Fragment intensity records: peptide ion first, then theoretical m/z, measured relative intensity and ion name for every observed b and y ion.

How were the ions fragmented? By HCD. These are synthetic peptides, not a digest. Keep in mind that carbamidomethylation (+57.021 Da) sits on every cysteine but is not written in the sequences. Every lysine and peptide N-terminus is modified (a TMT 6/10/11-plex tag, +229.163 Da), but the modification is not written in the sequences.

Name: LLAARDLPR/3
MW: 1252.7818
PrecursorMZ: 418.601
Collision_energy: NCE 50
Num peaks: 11
175.119 77 y1
193.132 3 y3²⁺
272.172 35 y2
343.254 100 b1
377.760 6 b5²⁺
385.256 34 y3
435.274 10 b6²⁺
456.338 48 b2
500.283 9 y4
527.375 25 b3
598.413 6 b4

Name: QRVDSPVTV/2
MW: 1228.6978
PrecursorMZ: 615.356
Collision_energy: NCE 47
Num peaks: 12
118.086 7 y1
219.134 15 y2
358.229 12 b1
364.716 100 b4²⁺
408.232 14 b5²⁺
456.759 20 b6²⁺
506.293 4 b7²⁺
514.330 6 b2
613.398 3 b3
728.425 19 b4
815.457 4 b5
912.510 2 b6

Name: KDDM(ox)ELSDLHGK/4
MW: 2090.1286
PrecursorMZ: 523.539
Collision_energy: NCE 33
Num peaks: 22
285.682 70 y3²⁺
294.218 1 b1²⁺
342.224 64 y4²⁺
351.731 12 b2²⁺
376.276 7 y1
399.737 2 y5²⁺
409.245 22 b3²⁺
433.297 100 y2
443.253 1 y6²⁺
482.762 3 b4²⁺
499.795 2 y7²⁺
547.284 11 b5²⁺
553.620 4 b10³⁺
570.356 16 y3
572.627 1 b11³⁺
603.826 5 b6²⁺
637.834 3 y9²⁺
647.342 3 b7²⁺
683.440 1 y4
695.348 2 y10²⁺
704.855 93 b8²⁺
761.397 22 b9²⁺

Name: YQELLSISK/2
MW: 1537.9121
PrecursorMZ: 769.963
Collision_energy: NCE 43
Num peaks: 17
376.276 36 y1
393.234 62 b1
445.300 3 y6²⁺
463.308 59 y2
521.292 50 b2
576.392 17 y3
650.335 100 b3
663.424 38 y4
763.419 57 b4
776.508 20 y5
876.503 26 b5
889.592 10 y6
963.535 17 b6
1018.635 4 y7
1076.619 2 b7
1146.693 3 y8
1163.651 2 b8

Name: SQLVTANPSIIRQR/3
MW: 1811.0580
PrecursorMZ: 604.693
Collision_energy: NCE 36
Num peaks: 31
175.119 37 y1
230.143 2 y3²⁺
286.685 2 y4²⁺
303.178 14 y2
317.202 14 b1
343.227 5 y5²⁺
435.269 53 y7²⁺
445.261 53 b2
459.279 5 y3
492.291 12 y8²⁺
527.809 9 y9²⁺
558.345 100 b3
572.363 12 y4
578.333 14 y10²⁺
627.867 14 y11²⁺
657.413 67 b4
684.410 14 y12²⁺
685.447 12 y5
748.439 16 y13²⁺
755.451 47 b12²⁺
758.461 44 b5
772.479 9 y6
819.480 23 b13²⁺
829.498 95 b6
869.532 37 y7
943.541 42 b7
983.574 9 y8
1054.612 7 y9
1127.626 2 b9
1155.659 9 y10
1254.728 2 y11

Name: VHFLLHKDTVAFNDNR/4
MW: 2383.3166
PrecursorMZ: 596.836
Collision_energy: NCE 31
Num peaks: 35
175.119 17 y1
233.652 8 b2²⁺
289.162 100 y2
307.187 58 b3²⁺
329.239 8 b1
363.729 50 b4²⁺
420.271 17 b5²⁺
445.288 33 b7³⁺
466.298 58 b2
483.631 50 b8³⁺
488.800 17 b6²⁺
515.937 33 y11³⁺
517.313 42 b9³⁺
518.232 17 y4
550.336 33 b10³⁺
553.632 8 y12³⁺
574.015 50 b11³⁺
591.327 25 y13³⁺
613.366 42 b3
623.038 8 b12³⁺
640.349 8 y14³⁺
665.300 25 y5
699.395 67 b14³⁺
704.873 67 y10²⁺
726.450 42 b4
736.337 67 y6
773.402 92 y11²⁺
775.466 8 b9²⁺
829.944 58 y12²⁺
835.406 25 y7
839.534 42 b5
886.486 17 y13²⁺
936.453 25 y8
1048.588 8 b14²⁺
1051.480 25 y9

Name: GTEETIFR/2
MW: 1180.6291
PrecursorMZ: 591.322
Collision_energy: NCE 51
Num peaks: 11
175.119 100 y1
287.192 23 b1
322.187 18 y2
388.239 31 b2
435.271 7 y3
517.282 83 b3
536.319 10 y4
646.325 70 b4
665.362 5 y5
747.372 12 b5
794.404 1 y6

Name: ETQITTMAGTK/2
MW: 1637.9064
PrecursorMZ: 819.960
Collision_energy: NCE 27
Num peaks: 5
359.213 50 b1
534.345 50 y3
605.382 50 y4
701.403 50 b4
938.518 100 y7

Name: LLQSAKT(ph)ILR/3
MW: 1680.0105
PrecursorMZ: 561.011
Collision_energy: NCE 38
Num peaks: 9
175.119 100 y1
288.203 21 y2
343.254 40 b1
401.287 29 y3
456.338 29 b2
550.366 35 b6²⁺
584.397 15 b3
671.429 9 b4
742.466 5 b5

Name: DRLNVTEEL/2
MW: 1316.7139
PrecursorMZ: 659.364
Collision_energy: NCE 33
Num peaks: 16
132.102 7 y1
261.145 4 y2
345.197 9 b1
364.716 5 b4²⁺
390.187 2 y3
414.250 6 b5²⁺
464.774 12 b6²⁺
501.298 6 b2
529.296 54 b7²⁺
593.817 100 b8²⁺
728.425 3 b4
827.494 5 b5
928.541 4 b6
973.531 6 y8
1057.584 9 b7
1186.627 4 b8

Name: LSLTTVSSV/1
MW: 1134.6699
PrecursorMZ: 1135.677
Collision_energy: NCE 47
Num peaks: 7
118.086 1 y1
205.118 2 y2
343.254 88 b1
430.286 100 b2
543.370 27 b3
644.418 14 b4
745.466 3 b5

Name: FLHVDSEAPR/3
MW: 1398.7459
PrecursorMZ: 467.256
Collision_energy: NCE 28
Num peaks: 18
175.119 7 y1
272.172 7 y2
314.194 95 b3²⁺
343.209 20 y3
363.729 12 b4²⁺
377.239 17 b1
387.193 1 y7²⁺
421.242 33 b5²⁺
455.723 5 y8²⁺
464.758 5 b6²⁺
472.251 11 y4
490.323 100 b2
529.279 4 b7²⁺
559.283 48 y5
564.798 3 b8²⁺
627.382 49 b3
674.310 95 y6
773.379 31 y7

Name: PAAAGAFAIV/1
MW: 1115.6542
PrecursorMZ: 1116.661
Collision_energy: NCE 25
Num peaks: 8
398.260 14 b2
469.297 20 b3
540.334 29 b4
597.356 15 b5
668.393 44 b6
815.461 52 b7
886.498 78 b8
999.582 100 b9